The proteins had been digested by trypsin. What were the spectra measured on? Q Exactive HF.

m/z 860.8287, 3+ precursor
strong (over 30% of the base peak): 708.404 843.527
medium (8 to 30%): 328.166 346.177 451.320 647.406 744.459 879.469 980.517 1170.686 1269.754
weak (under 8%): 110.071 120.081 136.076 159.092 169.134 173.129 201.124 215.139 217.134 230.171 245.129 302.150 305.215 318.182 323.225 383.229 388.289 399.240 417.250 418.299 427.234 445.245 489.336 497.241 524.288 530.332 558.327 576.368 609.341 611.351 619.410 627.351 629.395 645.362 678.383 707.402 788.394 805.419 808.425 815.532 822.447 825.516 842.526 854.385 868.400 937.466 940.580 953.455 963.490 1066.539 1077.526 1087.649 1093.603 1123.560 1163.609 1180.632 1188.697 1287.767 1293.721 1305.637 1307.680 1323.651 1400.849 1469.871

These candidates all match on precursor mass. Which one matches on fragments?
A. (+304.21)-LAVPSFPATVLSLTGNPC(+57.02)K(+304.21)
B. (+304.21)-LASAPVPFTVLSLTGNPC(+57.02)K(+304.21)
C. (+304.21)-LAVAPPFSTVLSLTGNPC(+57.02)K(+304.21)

B, that is, (+304.21)-LASAPVPFTVLSLTGNPC(+57.02)K(+304.21).

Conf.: 0.99
Fragment annotation: {"imm F": 120.081, "internal TV-28": 173.129, "internal TV": 201.124, "internal LT": 215.139, "internal PF-28": 217.134, "internal PF": 245.129, "tag ion": 305.215, "internal PFT-18": 328.166, "internal PFT": 346.177, "b1": 418.299, "internal VPFT": 445.245, "y1": 451.320, "b2": 489.336, "internal PFTVL": 558.327, "b3": 576.368, "y2": 611.351, "a4": 619.410, "b4-18": 629.395, "internal PFTVLS": 645.362, "b4": 647.406, "y3": 708.404, "b5": 744.459, "y4-17": 805.419, "a6": 815.532, "y4": 822.447, "b6-18": 825.516, "b6": 843.527, "y5": 879.469, "b7": 940.580, "y6-17": 963.490, "y6": 980.517, "b8": 1087.649, "y7": 1093.603, "y8-17": 1163.609, "b9-18": 1170.686, "y8": 1180.632, "b9": 1188.697, "b10-18": 1269.754, "b10": 1287.767, "y9": 1293.721, "b11": 1400.849, "b12-18": 1469.871}